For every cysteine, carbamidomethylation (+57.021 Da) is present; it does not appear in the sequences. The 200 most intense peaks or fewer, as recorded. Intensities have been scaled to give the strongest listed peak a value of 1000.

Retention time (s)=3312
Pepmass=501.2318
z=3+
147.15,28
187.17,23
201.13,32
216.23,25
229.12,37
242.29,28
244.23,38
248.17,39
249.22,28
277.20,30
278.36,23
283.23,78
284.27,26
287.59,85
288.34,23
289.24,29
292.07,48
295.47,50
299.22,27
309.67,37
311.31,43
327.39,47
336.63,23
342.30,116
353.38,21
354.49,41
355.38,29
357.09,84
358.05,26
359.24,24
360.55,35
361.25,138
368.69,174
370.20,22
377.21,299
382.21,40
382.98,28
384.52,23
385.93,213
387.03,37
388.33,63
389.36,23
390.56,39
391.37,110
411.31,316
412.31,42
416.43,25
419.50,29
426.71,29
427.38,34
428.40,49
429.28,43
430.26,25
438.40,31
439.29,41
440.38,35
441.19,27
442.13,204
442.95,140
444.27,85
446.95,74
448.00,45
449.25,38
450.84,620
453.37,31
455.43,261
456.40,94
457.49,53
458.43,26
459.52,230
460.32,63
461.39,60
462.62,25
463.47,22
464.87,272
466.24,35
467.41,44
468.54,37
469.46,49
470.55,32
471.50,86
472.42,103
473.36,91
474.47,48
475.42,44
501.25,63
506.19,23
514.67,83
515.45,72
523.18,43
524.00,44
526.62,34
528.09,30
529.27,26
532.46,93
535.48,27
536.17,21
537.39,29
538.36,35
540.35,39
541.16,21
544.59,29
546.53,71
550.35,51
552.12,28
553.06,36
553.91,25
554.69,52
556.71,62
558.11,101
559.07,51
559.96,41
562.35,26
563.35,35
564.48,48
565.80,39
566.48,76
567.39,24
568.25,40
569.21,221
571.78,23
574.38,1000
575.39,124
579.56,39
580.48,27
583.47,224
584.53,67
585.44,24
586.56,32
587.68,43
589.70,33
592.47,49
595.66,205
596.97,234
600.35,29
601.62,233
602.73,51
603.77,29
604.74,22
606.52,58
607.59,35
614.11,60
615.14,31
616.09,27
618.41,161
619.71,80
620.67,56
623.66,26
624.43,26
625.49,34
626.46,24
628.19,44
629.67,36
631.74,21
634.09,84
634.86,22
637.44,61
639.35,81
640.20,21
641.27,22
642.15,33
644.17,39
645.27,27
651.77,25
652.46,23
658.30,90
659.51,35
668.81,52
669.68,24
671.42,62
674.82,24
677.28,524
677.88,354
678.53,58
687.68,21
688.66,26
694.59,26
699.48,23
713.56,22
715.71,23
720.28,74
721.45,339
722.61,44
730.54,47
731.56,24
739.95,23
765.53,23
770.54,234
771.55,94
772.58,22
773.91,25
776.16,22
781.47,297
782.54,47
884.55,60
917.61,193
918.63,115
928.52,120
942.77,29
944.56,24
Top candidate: FGHFEYFYYTK - 0.99
Mods: none
Chemical formula: C77H92N14O18
Matched intensity: 24%
Neutral mass: 1500.674 Da
Stretches of unproven order: G2-H3, F4-E5, Y9-T10
Labelled peaks: 147.15 [y1], 342.30 [b3], 361.25 [y5++], 391.37 [b6++], 411.31 [y3], 412.31 [y3 iso1], 464.87 [b7++], 574.38 [y4], 575.39 [y4 iso1], 618.41 [b5], 677.88 [y10++], 721.45 [y5], 722.61 [y5 iso1], 781.47 [b6], 782.54 [b6 iso1], 928.52 [b7]

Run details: Cleavage enzyme: trypsin. Low-resolution MS/MS; allow 0.5 m/z on fragment masses.